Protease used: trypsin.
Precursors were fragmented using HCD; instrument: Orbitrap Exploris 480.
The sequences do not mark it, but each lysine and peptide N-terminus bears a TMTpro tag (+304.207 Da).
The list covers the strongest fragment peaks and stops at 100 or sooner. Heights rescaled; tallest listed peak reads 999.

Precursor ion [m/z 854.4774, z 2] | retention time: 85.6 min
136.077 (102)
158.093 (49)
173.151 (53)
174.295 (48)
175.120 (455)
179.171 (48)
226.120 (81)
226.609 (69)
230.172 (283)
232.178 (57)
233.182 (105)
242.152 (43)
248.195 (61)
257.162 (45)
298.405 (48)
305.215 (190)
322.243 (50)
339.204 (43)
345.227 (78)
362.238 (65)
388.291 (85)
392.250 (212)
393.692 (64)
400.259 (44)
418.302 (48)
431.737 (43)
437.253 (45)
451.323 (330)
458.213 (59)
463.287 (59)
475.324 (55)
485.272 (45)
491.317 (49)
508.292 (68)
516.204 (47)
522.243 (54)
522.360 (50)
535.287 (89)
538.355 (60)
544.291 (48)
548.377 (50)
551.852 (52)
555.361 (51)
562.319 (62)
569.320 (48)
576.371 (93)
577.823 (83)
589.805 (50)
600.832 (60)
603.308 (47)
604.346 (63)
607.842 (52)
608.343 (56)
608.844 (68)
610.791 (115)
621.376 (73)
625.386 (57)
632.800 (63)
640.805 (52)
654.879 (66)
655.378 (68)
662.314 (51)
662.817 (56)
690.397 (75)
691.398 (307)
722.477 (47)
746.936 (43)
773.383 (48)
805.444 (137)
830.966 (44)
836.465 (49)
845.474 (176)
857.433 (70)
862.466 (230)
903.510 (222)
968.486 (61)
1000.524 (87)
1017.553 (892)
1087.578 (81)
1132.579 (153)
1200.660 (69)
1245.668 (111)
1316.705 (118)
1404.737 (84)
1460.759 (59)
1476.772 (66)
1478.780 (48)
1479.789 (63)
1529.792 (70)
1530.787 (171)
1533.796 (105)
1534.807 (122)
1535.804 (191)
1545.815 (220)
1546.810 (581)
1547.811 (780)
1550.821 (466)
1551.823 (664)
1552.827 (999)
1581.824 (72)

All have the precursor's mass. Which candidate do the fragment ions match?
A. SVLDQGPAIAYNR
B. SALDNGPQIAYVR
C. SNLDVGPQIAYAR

Final answer: B, SALDNGPQIAYVR. Tally of matched b and y ions: 5 for A, 17 for B and 4 for C.

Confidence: near certain
Annotated peaks: 175.12 is y1; 437.25 is y3; 508.29 is y4; 621.38 is y5; 903.51 is y8; 1017.55 is y9; 1132.58 is y10; 1245.67 is y11; 1316.71 is y12; 392.25 is b1; 463.29 is b2; 576.37 is b3; 691.40 is b4; 805.44 is b5; 862.47 is b6; 1087.58 is b8; 1200.66 is b9; 158.09 is y1-NH3; 257.16 is y2-NH3; 604.35 is y5-NH3; 1000.52 is y9-NH3; 548.38 is a3; 845.47 is precursor-H2O++; 339.20 is internal-PQI; 136.08 is imm Y; 305.22 is whole tag